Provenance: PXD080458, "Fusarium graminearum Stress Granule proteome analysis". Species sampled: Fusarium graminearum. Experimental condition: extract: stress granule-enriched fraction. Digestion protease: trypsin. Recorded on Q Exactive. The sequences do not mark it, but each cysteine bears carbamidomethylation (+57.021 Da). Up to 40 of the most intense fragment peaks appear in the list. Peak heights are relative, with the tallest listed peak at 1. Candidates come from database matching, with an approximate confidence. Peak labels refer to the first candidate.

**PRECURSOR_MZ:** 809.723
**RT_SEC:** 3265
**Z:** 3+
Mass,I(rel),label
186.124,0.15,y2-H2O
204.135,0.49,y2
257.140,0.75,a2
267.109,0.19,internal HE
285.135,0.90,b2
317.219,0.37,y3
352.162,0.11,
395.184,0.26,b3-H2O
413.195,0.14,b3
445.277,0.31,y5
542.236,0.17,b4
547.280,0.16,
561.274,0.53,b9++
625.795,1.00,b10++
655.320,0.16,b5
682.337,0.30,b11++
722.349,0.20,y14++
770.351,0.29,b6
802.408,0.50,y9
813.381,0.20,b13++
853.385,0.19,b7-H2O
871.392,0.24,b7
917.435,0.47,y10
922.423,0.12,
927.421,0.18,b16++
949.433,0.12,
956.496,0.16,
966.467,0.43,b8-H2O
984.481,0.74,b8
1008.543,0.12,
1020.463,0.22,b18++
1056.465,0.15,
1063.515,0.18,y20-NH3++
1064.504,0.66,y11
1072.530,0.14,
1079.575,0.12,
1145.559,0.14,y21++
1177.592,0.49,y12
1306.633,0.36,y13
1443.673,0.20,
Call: HFQELDTLHELFDGGNEGALGK (prob. 99%)
Elemental formula: C107H159N29O36
Calculated mass: 2426.1503 Da
Explained intensity: 89%
Bond coverage: 18 of 21
Protein match: Capsule polysaccharide biosynthesis protein (FUG_LOCUS35089, A0A4U9EI17)
Position in protein: 321-342